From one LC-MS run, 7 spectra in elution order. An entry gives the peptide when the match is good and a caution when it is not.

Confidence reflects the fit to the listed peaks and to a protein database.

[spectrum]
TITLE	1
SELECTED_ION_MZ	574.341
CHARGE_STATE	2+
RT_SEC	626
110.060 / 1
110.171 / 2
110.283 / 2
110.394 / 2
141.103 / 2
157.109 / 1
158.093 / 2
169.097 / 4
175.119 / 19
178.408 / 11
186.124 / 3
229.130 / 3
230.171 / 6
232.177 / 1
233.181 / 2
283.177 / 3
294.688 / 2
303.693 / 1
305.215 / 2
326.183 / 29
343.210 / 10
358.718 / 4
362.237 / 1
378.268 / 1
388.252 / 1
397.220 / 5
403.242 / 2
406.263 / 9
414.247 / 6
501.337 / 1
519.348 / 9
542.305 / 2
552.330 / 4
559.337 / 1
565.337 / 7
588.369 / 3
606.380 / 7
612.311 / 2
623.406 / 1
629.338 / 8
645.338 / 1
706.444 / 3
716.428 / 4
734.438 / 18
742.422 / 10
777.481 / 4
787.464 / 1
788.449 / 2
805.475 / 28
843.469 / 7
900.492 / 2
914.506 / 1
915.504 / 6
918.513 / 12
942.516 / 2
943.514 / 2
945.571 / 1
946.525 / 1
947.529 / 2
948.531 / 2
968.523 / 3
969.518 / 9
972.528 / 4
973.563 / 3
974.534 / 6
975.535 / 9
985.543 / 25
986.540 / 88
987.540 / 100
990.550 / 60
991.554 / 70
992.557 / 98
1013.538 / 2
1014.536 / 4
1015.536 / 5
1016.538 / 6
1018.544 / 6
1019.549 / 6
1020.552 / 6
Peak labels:
y1 +R: 175.119
y3 +PA: 343.210
y4 +A: 414.247
y5 +Q: 542.305
y6 +S: 629.338
y7 +I: 742.422
b1 +(tmtpro)-T: 406.263
b2 +I: 519.348
b3 +S: 606.380
b4 +Q: 734.438
b5 +A: 805.475
b7 +PA: 973.563
y1-H2O: 157.109
y1-NH3: 158.093
y2-NH3: 229.130
y3-NH3: 326.183
y4-NH3: 397.220
y6-NH3: 612.311
b2-H2O: 501.337
b3-H2O: 588.369
b4-H2O: 716.428
b5-H2O: 787.464
b5-NH3: 788.449
a1: 378.268
a4: 706.444
a5: 777.481
a7: 945.571
precursor-H2O++: 565.337
cleaved tag: 305.215
Candidate peptides:
1. (tmtpro)-TISQAPAR 99%
Elemental formula: C43[13C]7H87N13[15N]2O15
Order not fixed by the main ion series: P6-A7

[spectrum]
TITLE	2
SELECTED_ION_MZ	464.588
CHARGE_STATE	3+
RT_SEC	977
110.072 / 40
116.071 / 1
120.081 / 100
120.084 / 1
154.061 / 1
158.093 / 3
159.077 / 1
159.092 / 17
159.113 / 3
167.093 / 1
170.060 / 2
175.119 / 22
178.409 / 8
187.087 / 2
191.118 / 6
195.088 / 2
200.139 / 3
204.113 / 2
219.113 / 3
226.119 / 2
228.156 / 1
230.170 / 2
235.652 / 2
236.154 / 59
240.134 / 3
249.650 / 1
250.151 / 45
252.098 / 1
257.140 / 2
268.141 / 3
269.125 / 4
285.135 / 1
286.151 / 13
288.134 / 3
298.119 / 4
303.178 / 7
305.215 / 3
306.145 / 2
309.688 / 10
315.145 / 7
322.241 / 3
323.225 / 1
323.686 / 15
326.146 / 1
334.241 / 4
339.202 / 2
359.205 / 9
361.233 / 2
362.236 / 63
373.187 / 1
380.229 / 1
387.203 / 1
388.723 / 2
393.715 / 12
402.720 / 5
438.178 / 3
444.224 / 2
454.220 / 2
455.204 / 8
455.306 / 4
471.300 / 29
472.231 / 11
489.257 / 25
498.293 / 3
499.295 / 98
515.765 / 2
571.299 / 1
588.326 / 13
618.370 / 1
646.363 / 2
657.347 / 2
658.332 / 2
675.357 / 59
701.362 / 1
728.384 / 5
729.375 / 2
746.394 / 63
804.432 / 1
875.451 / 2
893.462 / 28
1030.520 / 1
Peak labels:
y1 +R: 175.119
y2 +Q: 303.178
y3 +W: 489.257
y4 +V: 588.326
y5 +S: 675.357
y6 +A: 746.394
y7 +F: 893.462
y8 +H: 1030.520
y8++: 515.765
b1 +(tmtpro)-G: 362.236
b2 +H: 499.295
b2++: 250.151
b3 +F: 646.363
b3++: 323.686
b4++ +A: 359.205
b5 +S: 804.432
b5++: 402.720
y1-NH3: 158.093
y2-NH3: 286.151
y3-NH3: 472.231
y4-NH3: 571.299
y5-H2O: 657.347
y5-NH3: 658.332
y6-H2O: 728.384
y6-NH3: 729.375
y7-H2O: 875.451
b5-H2O++: 393.715
a1: 334.241
a2: 471.300
a3: 618.370
int AS: 159.077
int FA-CO: 191.118
int FA: 219.113
int HF-CO: 257.140
int HF: 285.135
int FAS-H2O: 288.134
int FAS: 306.145
int WQ: 315.145
int SVW: 373.187
int ASVW: 444.224
immonium H: 110.072
immonium F: 120.081
immonium W: 159.092
cleaved tag: 305.215
Candidate peptides:
1. (tmtpro)-GHFASVWQR 99%
Elemental formula: C58[13C]7H95N17[15N]2O15
Order not fixed by the main ion series: none

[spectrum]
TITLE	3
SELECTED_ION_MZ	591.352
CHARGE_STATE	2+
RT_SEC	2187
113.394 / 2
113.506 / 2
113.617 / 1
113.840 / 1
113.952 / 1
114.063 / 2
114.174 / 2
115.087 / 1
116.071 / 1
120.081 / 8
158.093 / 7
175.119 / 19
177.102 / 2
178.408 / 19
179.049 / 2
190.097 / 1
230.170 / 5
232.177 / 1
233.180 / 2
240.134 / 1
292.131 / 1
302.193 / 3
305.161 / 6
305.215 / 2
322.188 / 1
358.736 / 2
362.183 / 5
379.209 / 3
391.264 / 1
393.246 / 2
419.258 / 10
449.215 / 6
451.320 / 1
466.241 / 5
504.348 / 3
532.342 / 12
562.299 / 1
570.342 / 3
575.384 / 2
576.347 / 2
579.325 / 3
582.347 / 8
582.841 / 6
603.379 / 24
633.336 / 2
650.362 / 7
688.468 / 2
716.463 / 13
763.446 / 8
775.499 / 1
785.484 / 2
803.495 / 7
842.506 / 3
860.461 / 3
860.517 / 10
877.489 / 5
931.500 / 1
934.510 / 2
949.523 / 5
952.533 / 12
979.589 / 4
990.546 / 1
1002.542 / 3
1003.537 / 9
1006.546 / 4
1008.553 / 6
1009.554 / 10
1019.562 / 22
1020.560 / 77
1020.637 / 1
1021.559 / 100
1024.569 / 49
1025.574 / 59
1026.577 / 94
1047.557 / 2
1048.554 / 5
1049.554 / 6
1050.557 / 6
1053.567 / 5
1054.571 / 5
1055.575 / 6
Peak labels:
y1 +R: 175.119
y2 +F: 322.188
y3 +G: 379.209
y4 +S: 466.241
y5 +L: 579.325
y6 +A: 650.362
y7 +L: 763.446
b1 +(tmtpro)-N: 419.258
b2 +L: 532.342
b3 +A: 603.379
b4 +L: 716.463
b5 +S: 803.495
b6 +G: 860.517
y1-NH3: 158.093
y2-NH3: 305.161
y3-NH3: 362.183
y4-NH3: 449.215
y5-NH3: 562.299
y6-NH3: 633.336
b5-H2O: 785.484
b6-H2O: 842.506
a1: 391.264
a2: 504.348
a3: 575.384
a4: 688.468
a5: 775.499
precursor-H2O++: 582.347
precursor-NH3++: 582.841
int SGF: 292.131
immonium F: 120.081
cleaved tag: 305.215
Candidate peptides:
1. (tmtpro)-NLALSGFR 99%
Elemental formula: C47[13C]7H89N13[15N]2O14
Order not fixed by the main ion series: none

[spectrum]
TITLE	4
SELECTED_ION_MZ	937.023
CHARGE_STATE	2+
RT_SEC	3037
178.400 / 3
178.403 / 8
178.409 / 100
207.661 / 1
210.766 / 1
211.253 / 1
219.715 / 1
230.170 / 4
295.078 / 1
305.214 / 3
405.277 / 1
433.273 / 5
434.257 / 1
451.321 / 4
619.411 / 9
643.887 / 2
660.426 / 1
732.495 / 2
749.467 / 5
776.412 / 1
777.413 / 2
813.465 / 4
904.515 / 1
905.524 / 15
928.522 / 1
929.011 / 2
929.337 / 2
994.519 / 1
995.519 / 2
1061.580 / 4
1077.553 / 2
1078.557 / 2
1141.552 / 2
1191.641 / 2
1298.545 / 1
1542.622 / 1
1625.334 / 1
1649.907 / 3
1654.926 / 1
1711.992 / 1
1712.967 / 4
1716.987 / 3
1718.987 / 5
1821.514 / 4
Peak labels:
y1 +K(tmtpro): 451.321
y3 +PA: 619.411
y4 +I: 732.495
b1 +(tmtpro)-Q: 433.273
b4 +VED: 776.412
b6 +FA: 994.519
b7 +M(ox): 1141.552
b7-CH4SO: 1077.553
a1: 405.277
cleaved tag: 305.214
b7-CH4SO isotope: 1078.557
Candidate peptides:
1. (tmtpro)-QVEDFAM(ox)IPAK(tmtpro) 90%
Elemental formula: C72[13C]14H139N15[15N]4O24S
Order not fixed by the main ion series: V2-D4, F5-A6, P9-A10

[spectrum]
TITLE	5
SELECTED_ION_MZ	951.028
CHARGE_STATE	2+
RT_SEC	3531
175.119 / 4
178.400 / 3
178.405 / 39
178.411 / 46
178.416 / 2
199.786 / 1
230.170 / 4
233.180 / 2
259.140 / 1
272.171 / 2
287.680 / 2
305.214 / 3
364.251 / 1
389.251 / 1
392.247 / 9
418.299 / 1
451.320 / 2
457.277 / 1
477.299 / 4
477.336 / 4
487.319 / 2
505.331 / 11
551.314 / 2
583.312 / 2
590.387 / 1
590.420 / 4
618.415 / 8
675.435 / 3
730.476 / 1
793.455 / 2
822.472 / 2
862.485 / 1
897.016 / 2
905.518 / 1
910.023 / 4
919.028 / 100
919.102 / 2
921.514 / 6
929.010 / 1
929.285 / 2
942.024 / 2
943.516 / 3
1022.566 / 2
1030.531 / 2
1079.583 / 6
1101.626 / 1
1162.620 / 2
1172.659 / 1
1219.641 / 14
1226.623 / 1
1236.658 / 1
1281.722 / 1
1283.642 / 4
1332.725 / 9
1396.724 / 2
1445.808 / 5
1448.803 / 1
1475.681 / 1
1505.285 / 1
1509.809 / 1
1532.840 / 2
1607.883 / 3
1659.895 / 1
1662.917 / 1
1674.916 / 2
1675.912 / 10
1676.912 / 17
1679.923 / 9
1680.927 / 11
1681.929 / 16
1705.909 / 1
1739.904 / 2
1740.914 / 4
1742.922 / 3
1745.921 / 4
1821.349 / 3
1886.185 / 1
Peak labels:
y1 +R: 175.119
y3 +LT: 389.251
y7: 793.455
y9 +GA: 921.514
y10 +T: 1022.566
y11 +G: 1079.583
y12 +M(ox): 1226.623
y13 +G: 1283.642
y14 +I: 1396.724
y15 +I: 1509.809
b1 +(tmtpro)-S: 392.247
b2 +I: 505.331
b3 +I: 618.415
b4 +G: 675.435
b5 +M(ox): 822.472
b11: 1236.658
y2-NH3: 259.140
y12-CH4SO: 1162.620
y13-CH4SO: 1219.641
y14-CH4SO: 1332.725
y15-CH4SO: 1445.808
b2-H2O: 487.319
b10-CH4SO: 1101.626
b11-CH4SO: 1172.659
b13-CH4SO: 1448.803
b14-H2O: 1607.883
a1: 364.251
a2: 477.336
a3: 590.420
precursor-CH4SO++: 919.028
precursor-H2O++: 942.024
cleaved tag: 305.214
Candidate peptides:
1. (tmtpro)-SIIGM(ox)GTGAGAYILTR 99%
Elemental formula: C77[13C]7H142N20[15N]2O25S
Order not fixed by the main ion series: G8-A9, G10-A11, Y12-I13, L14-T15

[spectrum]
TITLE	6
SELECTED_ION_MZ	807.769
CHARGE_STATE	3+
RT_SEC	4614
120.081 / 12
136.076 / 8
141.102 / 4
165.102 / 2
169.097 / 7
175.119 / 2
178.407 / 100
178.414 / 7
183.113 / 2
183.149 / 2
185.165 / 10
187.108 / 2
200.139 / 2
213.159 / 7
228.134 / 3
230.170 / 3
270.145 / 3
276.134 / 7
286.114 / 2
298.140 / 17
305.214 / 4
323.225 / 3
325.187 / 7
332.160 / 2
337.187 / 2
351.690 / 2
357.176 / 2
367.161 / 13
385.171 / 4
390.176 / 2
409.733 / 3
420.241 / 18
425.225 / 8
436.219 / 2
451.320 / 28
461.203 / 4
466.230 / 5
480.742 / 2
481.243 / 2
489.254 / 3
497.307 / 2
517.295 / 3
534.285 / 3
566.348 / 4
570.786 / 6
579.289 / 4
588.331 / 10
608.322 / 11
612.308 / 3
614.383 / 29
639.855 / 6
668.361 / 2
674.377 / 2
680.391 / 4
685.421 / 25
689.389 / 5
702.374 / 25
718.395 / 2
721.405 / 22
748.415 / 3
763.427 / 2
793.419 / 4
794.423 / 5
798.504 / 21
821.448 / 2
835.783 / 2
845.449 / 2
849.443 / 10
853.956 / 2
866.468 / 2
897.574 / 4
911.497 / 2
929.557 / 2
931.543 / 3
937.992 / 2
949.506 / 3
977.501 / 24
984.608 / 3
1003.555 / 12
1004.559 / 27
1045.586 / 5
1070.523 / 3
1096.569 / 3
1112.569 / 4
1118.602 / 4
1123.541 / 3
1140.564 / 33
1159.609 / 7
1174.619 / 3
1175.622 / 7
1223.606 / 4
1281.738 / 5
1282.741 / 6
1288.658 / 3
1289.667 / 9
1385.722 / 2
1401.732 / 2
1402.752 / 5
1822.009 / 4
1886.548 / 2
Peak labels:
y1 +K(tmtpro): 451.320
y2 +Y: 614.383
y3 +A: 685.421
y4 +L: 798.504
y5 +V: 897.574
y6 +S: 984.608
y9 +PAE: 1281.738
b1 +(tmtpro)-D: 420.241
b2 +P: 517.295
b3 +A: 588.331
b4 +N: 702.374
b5 +F: 849.443
b6 +Q: 977.501
b7 +Y: 1140.564
b7-NH3: 1123.541
a4: 674.377
a5: 821.448
a6: 949.506
a7: 1112.569
int PAE: 298.140
int YPA: 332.160
int PAES: 385.171
int NFQ: 390.176
int YPAE: 461.203
immonium F: 120.081
immonium Y: 136.076
cleaved tag: 305.214
y9 isotope: 1282.741
Candidate peptides:
1. (tmtpro)-DPANFQYPAESVLAYK(tmtpro) 99%
Elemental formula: C100[13C]14H171N21[15N]4O32
Order not fixed by the main ion series: P8-E10

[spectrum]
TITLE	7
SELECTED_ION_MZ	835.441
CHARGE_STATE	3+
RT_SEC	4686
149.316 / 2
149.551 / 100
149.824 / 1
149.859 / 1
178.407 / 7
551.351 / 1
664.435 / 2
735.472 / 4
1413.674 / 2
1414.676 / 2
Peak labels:
y12: 1413.674
b2 +(tmtpro)-FV: 551.351
b3 +L: 664.435
b4 +A: 735.472
y12 isotope: 1414.676
Candidate peptides:
1. (tmtpro)-FVLAPSATPAEAFIQHDETR 60%
2. other 40%

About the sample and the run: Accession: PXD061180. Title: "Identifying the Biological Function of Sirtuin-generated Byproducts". The sample material stems from Homo sapiens. Sample details: strain: HCT116; material: cell lysate; extract: soluble fraction after 48-58 °C heat gradient; multiplexed treatments: water control, O-acetyl-ADP-ribose, ADP-ribose, nicotinamide, NAD, AMP (1 mM each). The digestion used trypsin. For these measurements the instrument was Orbitrap Fusion Lumos and fragmentation was done by HCD.